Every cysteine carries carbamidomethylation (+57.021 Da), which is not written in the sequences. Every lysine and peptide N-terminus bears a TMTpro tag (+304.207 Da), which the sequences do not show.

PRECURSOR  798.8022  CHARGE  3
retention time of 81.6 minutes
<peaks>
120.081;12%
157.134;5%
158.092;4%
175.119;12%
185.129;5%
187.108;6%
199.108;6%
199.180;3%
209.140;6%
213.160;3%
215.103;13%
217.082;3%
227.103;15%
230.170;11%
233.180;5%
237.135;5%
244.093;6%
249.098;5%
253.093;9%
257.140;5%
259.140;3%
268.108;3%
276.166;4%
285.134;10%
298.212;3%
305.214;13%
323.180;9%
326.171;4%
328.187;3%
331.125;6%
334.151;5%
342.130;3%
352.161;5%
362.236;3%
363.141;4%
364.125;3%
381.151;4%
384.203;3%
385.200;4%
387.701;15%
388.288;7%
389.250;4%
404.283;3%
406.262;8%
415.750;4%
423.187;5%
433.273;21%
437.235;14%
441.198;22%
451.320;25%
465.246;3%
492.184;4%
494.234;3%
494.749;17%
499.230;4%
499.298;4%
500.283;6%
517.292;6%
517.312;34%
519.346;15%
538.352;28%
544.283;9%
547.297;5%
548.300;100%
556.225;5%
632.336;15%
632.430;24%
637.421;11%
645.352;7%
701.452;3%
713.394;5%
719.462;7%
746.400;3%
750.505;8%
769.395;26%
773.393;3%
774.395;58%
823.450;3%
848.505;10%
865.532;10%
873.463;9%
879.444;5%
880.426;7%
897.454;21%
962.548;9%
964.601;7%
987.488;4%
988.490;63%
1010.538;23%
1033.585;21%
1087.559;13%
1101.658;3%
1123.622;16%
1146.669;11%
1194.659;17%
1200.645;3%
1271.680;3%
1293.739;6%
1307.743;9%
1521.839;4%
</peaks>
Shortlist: {"TLISENAIFHVDLVSK": "99%"}
Mods: only the fixed ones; Chemical formula: C97[13C]14H182N22[15N]4O31; Theoretical neutral mass: 2393.3815 Da; Intensity explained: 26%; Cleavages seen: 15 of 15; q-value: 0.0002; Precursor neutral mass: 2393.385 Da
Peak assignments: 120.081 F immonium, 305.214 cleaved tag, 328.187 int VDL, 331.125 int SEN, 352.161 int HVD, 384.203 int FHV, 406.262 b1, 433.273 y5^2, 451.320 y1, 465.246 int HVDL, 499.230 int FHVD, 519.346 b2, 538.352 y2, 632.430 b3, 637.421 y3, 701.452 b4-H2O, 719.462 b4, 750.505 y4, 848.505 b5, 865.532 y5, 962.548 b6, 964.601 y6, 1033.585 b7, 1101.658 y7, 1146.669 b8, 1293.739 b9

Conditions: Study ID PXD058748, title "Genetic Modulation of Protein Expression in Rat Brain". Sample organism: Rattus norvegicus. Protease used: trypsin. For these measurements the instrument was Orbitrap Fusion and fragmentation was done by HCD.